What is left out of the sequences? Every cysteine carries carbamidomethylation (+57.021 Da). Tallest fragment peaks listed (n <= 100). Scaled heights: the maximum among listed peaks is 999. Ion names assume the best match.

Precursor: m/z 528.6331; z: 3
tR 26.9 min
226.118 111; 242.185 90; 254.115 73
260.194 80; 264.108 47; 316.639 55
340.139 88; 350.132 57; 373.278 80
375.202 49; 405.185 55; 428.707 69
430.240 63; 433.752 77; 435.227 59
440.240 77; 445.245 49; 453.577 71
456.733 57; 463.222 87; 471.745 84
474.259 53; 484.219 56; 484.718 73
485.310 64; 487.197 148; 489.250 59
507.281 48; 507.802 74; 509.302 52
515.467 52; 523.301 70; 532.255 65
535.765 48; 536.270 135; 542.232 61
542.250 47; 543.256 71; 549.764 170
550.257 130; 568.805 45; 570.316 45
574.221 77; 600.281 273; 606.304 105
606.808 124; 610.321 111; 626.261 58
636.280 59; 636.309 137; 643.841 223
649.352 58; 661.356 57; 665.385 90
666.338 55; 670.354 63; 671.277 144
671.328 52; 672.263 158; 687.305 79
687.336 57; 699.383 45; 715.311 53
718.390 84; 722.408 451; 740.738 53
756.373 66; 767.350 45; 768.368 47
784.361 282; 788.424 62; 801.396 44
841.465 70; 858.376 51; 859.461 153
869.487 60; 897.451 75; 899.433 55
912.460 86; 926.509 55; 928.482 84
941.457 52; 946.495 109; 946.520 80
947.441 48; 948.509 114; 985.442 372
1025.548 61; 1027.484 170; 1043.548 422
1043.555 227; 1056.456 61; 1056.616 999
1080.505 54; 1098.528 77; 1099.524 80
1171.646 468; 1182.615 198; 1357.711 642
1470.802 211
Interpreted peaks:
m/z 260.194: y2 +IK
m/z 373.278: y3 +L
m/z 665.385: y5 +YE
m/z 722.408: y6 +G
m/z 859.461: y7 +H
m/z 430.240: y7^2+
m/z 946.495: y8 +S
m/z 1043.555: y9 +P
m/z 1171.646: y10 +K
m/z 643.841: y11^2+ +D
m/z 1357.711: y12 +A
m/z 1470.802: y13 +I
m/z 606.304: b11^2+
m/z 242.185: y2-18
m/z 841.465: y7-18
m/z 928.482: y8-18
m/z 1025.548: y9-18
m/z 670.354: y12-18^2+
m/z 350.132: GYE internal
m/z 463.222: GYEL internal
m/z 487.197: HGYE internal
m/z 542.232: PSHGY internal
m/z 671.277: PSHGYE internal
m/z 606.808: b11^2+ M+1
Candidates, best first:
* LIADKPSHGYELIK: 99%
Modified residues: none
Calculated mass: 1582.8719 Da
Precursor mass error: +3.5 ppm
Intensity explained: 34%
Backbone bonds with an ion: 11 of 13
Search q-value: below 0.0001
Observed mass: 1582.877 Da

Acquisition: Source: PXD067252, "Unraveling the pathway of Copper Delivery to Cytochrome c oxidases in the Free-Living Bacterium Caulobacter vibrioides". Taxon: Caulobacter vibrioides NA1000. Sample details: strain: NA1000; material: whole cells. For digestion, trypsin was used. Instrument of acquisition: timsTOF Pro.